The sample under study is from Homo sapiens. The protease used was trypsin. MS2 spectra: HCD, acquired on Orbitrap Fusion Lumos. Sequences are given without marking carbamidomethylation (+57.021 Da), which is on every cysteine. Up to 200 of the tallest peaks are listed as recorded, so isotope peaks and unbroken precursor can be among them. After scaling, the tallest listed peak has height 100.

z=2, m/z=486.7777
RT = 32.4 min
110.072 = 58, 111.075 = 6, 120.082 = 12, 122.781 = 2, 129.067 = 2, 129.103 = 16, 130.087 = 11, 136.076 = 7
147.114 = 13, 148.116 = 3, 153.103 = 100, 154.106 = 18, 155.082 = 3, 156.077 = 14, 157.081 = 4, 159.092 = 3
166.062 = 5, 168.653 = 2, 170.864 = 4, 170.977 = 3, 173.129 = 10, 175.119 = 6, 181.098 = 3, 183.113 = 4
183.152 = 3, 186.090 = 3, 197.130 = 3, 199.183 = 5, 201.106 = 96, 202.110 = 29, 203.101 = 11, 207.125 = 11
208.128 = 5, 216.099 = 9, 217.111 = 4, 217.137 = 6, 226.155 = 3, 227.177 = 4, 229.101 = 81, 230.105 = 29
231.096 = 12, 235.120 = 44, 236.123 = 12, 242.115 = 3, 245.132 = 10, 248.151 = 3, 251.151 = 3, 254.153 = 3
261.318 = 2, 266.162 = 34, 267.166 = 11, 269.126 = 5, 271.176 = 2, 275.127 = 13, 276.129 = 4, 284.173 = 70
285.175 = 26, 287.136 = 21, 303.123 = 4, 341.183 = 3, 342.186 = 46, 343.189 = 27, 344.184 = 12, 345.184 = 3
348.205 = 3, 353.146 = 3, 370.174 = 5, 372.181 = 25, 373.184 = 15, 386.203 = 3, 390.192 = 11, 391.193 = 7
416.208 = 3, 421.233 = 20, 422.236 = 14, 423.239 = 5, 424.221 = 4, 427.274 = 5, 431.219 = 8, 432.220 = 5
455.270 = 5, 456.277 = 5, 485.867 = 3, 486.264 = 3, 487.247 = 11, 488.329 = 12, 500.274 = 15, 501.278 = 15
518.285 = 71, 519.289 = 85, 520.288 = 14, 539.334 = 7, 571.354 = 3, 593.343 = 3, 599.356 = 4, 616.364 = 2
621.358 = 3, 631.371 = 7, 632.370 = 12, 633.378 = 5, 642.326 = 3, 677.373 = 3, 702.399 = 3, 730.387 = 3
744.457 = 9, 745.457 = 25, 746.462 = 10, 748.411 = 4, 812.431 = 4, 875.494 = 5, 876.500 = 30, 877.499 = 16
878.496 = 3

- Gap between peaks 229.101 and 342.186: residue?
  Between the peaks lies a gap of 113.085, matching leucine or isoleucine (L/I), for which the residue mass is 113.084.

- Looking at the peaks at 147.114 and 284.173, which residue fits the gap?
  Observed difference: 137.059. Matching residue: histidine (H). Residue mass: 137.059.

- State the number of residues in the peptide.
  A total of 8 residues.

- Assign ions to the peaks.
  147.114: y1
284.173: y2
421.233: y3
518.285: y4
631.371: y5
744.457: y6
875.494: y7
229.101: b2
342.186: b3
455.270: b4
129.103: y1-H2O
130.087: y1-NH3
266.162: y2-H2O
500.274: y4-H2O
201.106: a2
427.274: a4
199.183: internal-LI-CO
207.125: internal-PH-CO
217.137: internal-ML-CO
227.177: internal-LI
235.120: internal-PH
245.132: internal-ML
275.127: internal-HH
348.205: internal-IPH
372.181: internal-PHH
110.072: imm. H
111.075: imm. H+i
148.116: y1+i
202.110: a2+i
230.105: b2+i
236.123: internal-PH+i
267.166: y2-H2O+i
276.129: internal-HH+i
285.175: y2+i

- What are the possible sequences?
  * PMLIPHHK - 0.99